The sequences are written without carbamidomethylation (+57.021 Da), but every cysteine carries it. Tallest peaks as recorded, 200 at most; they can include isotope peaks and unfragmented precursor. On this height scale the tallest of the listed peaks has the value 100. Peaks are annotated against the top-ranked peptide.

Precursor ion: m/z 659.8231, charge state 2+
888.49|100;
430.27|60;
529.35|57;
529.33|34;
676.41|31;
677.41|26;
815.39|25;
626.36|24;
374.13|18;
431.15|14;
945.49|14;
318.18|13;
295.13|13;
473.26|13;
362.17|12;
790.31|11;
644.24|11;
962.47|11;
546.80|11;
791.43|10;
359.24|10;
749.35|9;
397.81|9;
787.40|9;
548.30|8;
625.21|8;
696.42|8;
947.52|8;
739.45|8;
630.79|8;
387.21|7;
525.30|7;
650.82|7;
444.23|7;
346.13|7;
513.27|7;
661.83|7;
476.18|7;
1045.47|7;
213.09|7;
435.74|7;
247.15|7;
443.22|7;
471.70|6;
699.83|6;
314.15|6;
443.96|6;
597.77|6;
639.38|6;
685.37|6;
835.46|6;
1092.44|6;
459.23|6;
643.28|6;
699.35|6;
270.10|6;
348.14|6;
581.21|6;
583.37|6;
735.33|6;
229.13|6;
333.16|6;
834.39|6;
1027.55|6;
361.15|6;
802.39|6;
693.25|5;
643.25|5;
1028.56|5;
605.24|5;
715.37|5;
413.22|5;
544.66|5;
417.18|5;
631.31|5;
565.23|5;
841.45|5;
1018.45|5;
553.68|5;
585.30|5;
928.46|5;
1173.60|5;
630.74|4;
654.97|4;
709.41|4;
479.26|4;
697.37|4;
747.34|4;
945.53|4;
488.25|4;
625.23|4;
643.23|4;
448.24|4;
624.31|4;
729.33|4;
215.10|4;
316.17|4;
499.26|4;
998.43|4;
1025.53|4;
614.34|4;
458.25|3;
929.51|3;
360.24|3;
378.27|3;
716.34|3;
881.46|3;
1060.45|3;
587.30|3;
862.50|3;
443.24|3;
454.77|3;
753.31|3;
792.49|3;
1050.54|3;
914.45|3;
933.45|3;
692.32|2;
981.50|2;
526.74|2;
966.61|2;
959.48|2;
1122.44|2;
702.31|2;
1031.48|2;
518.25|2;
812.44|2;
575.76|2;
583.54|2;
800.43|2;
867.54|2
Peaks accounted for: 359.24 y(3) +LAR, 430.27 y(4) +A, 529.35 y(5) +V, 676.41 y(6) +F, 791.43 y(7) +D, 888.49 y(8) +P, 945.53 y(9) +G, 473.26 y(9)²⁺, 546.80 y(10)²⁺ +F, 374.13 b(3) +[Gln->pyro-Glu]-QDF, 431.15 b(4) +G, 643.23 b(6) +PD, 790.31 b(7) +F, 229.13 y(2)-NH3, 435.74 y(8)-H2O²⁺, 625.23 b(6)-H2O, 346.13 a(3), 650.82 prec-H2O²⁺, 318.18 internal-FVA, 459.23 internal-PDFV, 677.41 y(6) iso1
Candidates:
  [Gln->pyro-Glu]-QDFGPDFVALAR - 99%
Modified residues: cyclisation to pyroglutamate on the N-terminus
Protein's organism: Caulobacter vibrioides

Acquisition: Sample organism: Caulobacter vibrioides NA1000. Experimental condition: strain: NA1000; medium: PYE. Proteins were digested with trypsin. Note that the instrument was timsTOF Pro.